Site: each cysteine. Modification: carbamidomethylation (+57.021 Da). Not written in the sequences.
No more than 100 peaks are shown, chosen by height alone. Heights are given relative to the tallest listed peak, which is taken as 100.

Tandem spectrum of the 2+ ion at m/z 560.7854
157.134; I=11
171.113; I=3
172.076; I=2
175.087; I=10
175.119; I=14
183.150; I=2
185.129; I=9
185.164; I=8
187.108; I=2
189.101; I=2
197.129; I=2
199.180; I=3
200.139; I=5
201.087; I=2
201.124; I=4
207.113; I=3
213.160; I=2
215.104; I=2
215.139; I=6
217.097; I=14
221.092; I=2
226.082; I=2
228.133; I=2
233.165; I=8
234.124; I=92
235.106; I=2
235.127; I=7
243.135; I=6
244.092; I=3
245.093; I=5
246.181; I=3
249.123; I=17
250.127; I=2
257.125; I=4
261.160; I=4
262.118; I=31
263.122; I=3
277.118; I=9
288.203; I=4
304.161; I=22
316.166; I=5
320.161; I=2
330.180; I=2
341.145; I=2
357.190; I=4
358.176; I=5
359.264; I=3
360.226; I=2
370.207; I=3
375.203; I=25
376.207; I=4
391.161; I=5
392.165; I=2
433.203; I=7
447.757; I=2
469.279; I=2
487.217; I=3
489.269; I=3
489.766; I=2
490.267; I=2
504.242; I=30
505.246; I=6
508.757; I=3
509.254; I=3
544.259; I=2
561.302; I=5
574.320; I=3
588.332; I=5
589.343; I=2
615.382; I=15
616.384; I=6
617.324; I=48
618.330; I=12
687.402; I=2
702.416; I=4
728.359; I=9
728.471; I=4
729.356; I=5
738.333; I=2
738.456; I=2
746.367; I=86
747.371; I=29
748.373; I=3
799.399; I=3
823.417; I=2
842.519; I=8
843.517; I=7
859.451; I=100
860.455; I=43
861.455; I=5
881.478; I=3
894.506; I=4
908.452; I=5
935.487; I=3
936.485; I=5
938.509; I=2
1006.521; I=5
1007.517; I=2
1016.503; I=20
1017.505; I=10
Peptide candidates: {"NFLELAEER": "firm, 99%"}
Precursor mass error: +0.2 ppm
Bonds covered: 8 of 8
Taxon: Aquifex aeolicus
Interpreted peaks:
  157.134 int(LA-CO)
  175.119 y1+
  185.129 int(LA)
  201.087 int(AE)
  215.139 int(LE-CO)
  233.165 int(FL-CO)
  234.124 a2+
  235.127 a2+ iso1
  243.135 int(LE)
  245.093 b2-NH3+
  261.160 int(FL)
  262.118 b2+
  263.122 b2+ iso1
  304.161 y2+
  357.190 b3-H2O+
  358.176 b3-NH3+
  375.203 b3+
  376.207 b3+ iso1
  433.203 y3+
  487.217 b4-NH3+
  504.242 b4+
  505.246 b4+ iso1
  617.324 b5+
  618.330 b5+ iso1
  728.359 y6-H2O+
  729.356 y6-H2O+ iso1
  746.367 y6+
  747.371 y6+ iso1
  748.373 y6+ iso2
  799.399 b7-H2O+
  859.451 y7+
  860.455 y7+ iso1
  861.455 y7+ iso2
  1006.521 y8+
  1007.517 y8+ iso1
Apparently also in the isolation window: FENIGAQLVK/2 at m/z 559.81, with y2+ 246.181, b2+ 277.118, y3+ 359.264, b3+ 391.161, y6+ 615.382, y7+ 728.471

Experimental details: Species sampled: Aquifex aeolicus. The protease here was trypsin. Data were collected with HCD fragmentation on Q Exactive.